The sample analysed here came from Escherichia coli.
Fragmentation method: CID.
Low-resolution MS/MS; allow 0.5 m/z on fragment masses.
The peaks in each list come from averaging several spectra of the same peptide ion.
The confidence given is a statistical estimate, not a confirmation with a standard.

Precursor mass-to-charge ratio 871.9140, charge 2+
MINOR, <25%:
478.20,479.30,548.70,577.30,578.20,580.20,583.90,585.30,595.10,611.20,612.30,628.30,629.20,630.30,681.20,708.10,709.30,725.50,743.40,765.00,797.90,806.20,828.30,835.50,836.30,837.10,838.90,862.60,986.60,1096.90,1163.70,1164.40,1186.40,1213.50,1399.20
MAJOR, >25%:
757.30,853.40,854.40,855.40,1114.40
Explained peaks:
580.20	y4
681.20	y5 +T
828.30	y6 +F
1114.40	y9 +QTG
1213.50	y10 +V
806.20	y13++ +PDW
629.20	b5
757.30	b6 +Q
548.70	y9-H2O++
611.20	b5-H2O
Shortlist:
#1 MPDWVQTGFTEYLR [confident]
Modified residues: none
Elemental formula: C80H115N19O23S
Calculated mass: 1741.8134 Da
Explained intensity: 23%
Source protein: Ribosomal RNA large subunit methyltransferase H (rlmH, P0A8I8)
Location: 12-25
Stretches of unproven order: P2-W4, T7-G8, E11-R14